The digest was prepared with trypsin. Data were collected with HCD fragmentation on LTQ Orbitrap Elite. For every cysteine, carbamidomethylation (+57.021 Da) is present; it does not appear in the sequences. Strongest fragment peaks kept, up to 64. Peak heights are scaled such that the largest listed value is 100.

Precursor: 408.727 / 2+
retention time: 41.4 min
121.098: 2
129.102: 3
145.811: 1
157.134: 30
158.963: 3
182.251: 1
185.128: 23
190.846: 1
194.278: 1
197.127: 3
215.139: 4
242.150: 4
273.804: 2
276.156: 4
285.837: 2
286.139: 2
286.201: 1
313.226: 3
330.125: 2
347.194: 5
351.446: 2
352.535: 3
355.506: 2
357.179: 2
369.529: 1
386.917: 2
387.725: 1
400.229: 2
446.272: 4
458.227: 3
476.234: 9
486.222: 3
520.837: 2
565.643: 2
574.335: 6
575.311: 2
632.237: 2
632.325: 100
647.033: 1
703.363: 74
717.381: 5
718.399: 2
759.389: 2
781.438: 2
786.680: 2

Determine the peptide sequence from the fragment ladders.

The precursor, m/z 408.727 with charge state 2+, has neutral mass 815.439 Da.

y ions: C-terminus first, starting mass water plus a proton (19.018):
y2 276.156: +257.138 = tentatively E + K, or R + T, order unknown
y3 347.194: +71.038 = A
y4 476.234: +129.040 = E
y? 632.325: +156.091 = tentatively R, or G + V, order unknown
y? 703.363: +71.038 = A
Going from the last y ion to the whole peptide (MH+): 113.08 = L/I

For the b series, read from the N-terminus and start from a proton (1.007):
b2 185.128: +184.121 = tentatively A + L/I, order unknown
b3 242.150: +57.022 = G

b 242.150 plus y 476.234 differs from the neutral mass plus two protons by 99.07 = V

Sequence with mass gaps: LAGVEA<gap 257.138>. L is written for L/I.

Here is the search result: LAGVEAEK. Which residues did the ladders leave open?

257.138 Da is EK, whose residues add up to 257.138.
Its calculated mass is 815.439 Da, and the precursor gives 815.439.

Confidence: 0.99
Labelled peaks: y_6 at 632.325, y_7 at 703.363, a_2 at 157.134, b_2 at 185.128, y_4 at 476.234, y_3 at 347.194, b_3 at 242.150, y_2 at 276.156, y_1-H2O at 129.102, y_4-H2O at 458.227, int(AGVE) at 357.179, int(GVE) at 286.139